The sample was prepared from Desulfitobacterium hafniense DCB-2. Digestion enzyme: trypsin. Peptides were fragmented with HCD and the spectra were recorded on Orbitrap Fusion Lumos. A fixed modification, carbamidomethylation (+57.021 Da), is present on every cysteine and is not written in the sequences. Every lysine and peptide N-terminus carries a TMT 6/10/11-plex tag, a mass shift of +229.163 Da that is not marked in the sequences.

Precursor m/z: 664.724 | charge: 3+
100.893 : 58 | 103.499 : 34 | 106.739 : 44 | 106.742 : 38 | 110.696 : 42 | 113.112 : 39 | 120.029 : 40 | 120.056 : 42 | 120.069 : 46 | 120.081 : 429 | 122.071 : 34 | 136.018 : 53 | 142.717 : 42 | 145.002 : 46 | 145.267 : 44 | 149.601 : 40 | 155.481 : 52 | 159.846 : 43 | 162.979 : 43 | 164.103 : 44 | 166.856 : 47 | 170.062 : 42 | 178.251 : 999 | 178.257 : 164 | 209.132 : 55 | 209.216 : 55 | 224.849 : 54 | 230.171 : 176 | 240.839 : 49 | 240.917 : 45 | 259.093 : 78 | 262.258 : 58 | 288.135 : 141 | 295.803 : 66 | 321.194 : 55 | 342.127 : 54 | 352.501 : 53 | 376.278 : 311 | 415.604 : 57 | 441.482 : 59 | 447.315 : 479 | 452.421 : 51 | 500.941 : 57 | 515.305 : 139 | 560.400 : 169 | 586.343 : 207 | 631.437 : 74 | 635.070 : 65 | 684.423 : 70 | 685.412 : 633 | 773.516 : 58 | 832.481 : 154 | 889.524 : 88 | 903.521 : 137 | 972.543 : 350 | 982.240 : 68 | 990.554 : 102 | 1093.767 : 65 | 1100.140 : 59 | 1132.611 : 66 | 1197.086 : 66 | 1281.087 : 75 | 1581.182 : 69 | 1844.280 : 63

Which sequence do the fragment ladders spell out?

Precursor record: m/z 664.724 | charge 3+ | neutral mass 1991.150 Da.

y series, read from the C-terminus, starting from water plus a proton (19.018):
y1 376.278: +357.260 = K(+229.16)
y2 447.315: +71.037 = A
y3 560.400: +113.085 = L/I
y4 631.437: +71.037 = A
y6 889.524: +258.087 = perhaps E + E
Last y ion to MH+: 1102.63 = unidentified residues

Here is the b series, read from the N-terminus and starting from a proton (1.007):
b? 515.305: +514.298 = a gap that may be E + R, or V + W, after taking off the terminal +229.16 (this step gives no order)
b? 586.343: +71.038 = A
b? 685.412: +99.069 = V
b? 832.481: +147.069 = F
b? 903.521: +71.040 = A
b? 990.554: +87.033 = S

Across the two ladders, b 990.554 to the complement of y 889.524: 113.09 = L/I

These steps get as far as <gap 514.298>AVFASL<gap 258.087>ALAK, leaving the gaps open. L stands for leucine or isoleucine, which have the same mass.

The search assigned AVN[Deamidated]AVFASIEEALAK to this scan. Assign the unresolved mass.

514.298 Da is [TMT6plex]-AVN[Deamidated], whose residues add up to 514.295.
258.087 Da is EE, whose residues add up to 258.085.
Its calculated mass is 1991.134 Da, and the precursor gives 1991.150.

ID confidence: 95%
Assigned peaks: imm(F) at 120.08, cleaved tag at 230.17, internal EE at 259.09, y1 at 376.28, y2 at 447.32, b3 at 515.31, y3 at 560.40, b4 at 586.34, y4 at 631.44, b5 at 685.41, b6 at 832.48, y6 at 889.52, b7 at 903.52, b8-H2O at 972.54, b8 at 990.55